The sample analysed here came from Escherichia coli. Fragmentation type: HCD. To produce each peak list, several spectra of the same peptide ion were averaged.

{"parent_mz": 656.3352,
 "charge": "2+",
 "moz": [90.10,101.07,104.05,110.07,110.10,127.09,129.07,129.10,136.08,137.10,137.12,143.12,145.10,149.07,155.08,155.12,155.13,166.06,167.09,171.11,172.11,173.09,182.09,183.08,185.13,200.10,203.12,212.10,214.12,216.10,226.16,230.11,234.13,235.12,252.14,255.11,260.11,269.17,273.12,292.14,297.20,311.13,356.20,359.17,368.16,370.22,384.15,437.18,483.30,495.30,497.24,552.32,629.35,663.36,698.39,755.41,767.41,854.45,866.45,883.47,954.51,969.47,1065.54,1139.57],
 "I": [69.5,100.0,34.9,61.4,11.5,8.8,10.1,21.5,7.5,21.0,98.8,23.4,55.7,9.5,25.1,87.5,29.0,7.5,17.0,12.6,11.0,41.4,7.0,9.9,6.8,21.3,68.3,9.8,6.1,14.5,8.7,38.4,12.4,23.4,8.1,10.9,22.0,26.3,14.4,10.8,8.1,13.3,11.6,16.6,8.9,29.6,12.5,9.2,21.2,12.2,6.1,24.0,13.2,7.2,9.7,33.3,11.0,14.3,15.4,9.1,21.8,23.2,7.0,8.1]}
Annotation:
  155.13 y1 +K(+8)
  226.16 y2 +A
  297.20 y3 +A
  495.30 y5 +PT
  552.32 y6 +G
  767.41 y8 +SQ
  854.45 y9 +S
  969.47 y10 +D
  1139.57 y12 +GL
  173.09 b2 +TA
  230.11 b3 +G
  137.12 y1-H2O
  663.36 y7-NH3
  1065.54 y11-NH3
  155.08 b2-H2O
  212.10 b3-H2O
  145.10 a2
  255.11 int SQG-H2O
  273.12 int SQG
  101.07 immonium Q
Matches:
1. TAGLDSSQGPTAAK(+8): 99%
PTMs: a heavy SILAC label on K14 | Chemical formula: C47[13C]6H90N14[15N]2O22 | Theoretical neutral mass: 1310.6558 Da | Backbone bonds with an ion: 10 of 13 | Source protein: Leucine-specific-binding protein (livK, P04816) | Species: Escherichia coli